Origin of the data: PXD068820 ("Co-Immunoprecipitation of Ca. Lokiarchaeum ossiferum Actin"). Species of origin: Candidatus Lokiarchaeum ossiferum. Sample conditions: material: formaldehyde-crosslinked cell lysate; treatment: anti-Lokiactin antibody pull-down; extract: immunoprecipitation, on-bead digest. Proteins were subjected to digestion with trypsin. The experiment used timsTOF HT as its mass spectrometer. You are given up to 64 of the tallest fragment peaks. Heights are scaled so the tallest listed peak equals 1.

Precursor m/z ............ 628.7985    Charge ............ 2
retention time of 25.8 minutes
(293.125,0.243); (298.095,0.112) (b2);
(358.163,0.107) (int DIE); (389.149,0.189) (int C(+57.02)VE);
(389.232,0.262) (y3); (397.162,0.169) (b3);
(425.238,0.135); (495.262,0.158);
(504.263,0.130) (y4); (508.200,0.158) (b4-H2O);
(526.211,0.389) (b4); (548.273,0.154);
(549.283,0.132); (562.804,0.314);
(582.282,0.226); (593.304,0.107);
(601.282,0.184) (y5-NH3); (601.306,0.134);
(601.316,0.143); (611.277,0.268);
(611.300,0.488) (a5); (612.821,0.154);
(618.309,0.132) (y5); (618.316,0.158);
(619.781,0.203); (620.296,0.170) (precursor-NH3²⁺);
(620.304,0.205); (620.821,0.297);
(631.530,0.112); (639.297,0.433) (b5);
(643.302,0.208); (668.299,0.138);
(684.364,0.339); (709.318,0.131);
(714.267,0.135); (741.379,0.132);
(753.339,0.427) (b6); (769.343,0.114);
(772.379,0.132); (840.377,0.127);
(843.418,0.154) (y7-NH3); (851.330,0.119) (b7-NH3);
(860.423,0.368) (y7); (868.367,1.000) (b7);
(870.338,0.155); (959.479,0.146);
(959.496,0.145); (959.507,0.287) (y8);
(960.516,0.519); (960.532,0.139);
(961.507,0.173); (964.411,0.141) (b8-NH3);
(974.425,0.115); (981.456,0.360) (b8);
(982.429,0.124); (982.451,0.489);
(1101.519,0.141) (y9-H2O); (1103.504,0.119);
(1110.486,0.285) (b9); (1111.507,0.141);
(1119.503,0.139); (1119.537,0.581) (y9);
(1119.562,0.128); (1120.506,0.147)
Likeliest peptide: HC(+57.02)VEINDIEK
Est. probability: 0.99
Molecular formula: C52H85N15O19S
Mass error: -3.4 ppm
Matched intensity: 48%
Bonds covered: 9 of 9
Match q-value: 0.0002
Measured neutral mass: 1255.582 Da
Order not shown by the fragments: none